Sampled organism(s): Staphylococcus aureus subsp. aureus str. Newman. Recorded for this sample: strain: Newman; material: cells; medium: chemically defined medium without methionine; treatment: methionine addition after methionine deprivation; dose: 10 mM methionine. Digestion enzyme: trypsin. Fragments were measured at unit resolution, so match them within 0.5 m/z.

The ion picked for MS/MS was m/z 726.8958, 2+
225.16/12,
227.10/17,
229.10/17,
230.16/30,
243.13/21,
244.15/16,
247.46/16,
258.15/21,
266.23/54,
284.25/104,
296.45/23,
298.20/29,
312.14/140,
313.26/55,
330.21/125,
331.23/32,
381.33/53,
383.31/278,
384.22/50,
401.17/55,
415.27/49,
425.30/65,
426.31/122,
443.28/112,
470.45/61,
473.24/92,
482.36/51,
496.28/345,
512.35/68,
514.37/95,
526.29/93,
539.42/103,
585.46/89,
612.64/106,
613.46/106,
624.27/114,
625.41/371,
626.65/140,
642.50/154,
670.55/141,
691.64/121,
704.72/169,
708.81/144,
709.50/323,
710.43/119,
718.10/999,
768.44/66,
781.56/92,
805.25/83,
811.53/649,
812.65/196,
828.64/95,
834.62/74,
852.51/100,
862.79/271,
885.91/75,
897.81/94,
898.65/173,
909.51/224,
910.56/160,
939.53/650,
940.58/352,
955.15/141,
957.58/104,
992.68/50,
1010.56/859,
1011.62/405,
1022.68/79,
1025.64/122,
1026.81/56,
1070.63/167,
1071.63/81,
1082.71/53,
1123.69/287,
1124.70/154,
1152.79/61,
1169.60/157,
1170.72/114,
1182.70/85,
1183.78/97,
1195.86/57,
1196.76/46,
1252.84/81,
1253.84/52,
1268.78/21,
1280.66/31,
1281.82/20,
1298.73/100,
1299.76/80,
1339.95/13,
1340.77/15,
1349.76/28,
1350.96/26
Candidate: LSELAQWELVEK[+8.0142], secure
Error: +1.3 ppm | Share of listed intensity explained: 62% | Protein match: HTH hxlR-type domain-containing protein (NWMN_2027, A0A0H3K9R2) | Order not fixed by the main ion series: none
Explained peaks:
266.23,y2-H2O
284.25,y2
312.14,b3-H2O
330.21,b3
383.31,y3
384.22,y3 isotope
415.27,a4
425.30,b4-H2O
443.28,b4
470.45,y7^2
496.28,y4
514.37,b5
625.41,y5
642.50,b6
670.55,y11^2
718.10,prec-H2O^2
811.53,y6
812.65,y6 isotope
939.53,y7
940.58,y7 isotope
957.58,b8
992.68,y8-H2O
1010.56,y8
1011.62,y8 isotope
1070.63,b9
1071.63,b9 isotope
1123.69,y9
1124.70,y9 isotope
1152.79,b10-NH3
1169.60,b10
1170.72,b10 isotope
1252.84,y10
1253.84,y10 isotope
1280.66,b11-H2O
1298.73,b11
1299.76,b11 isotope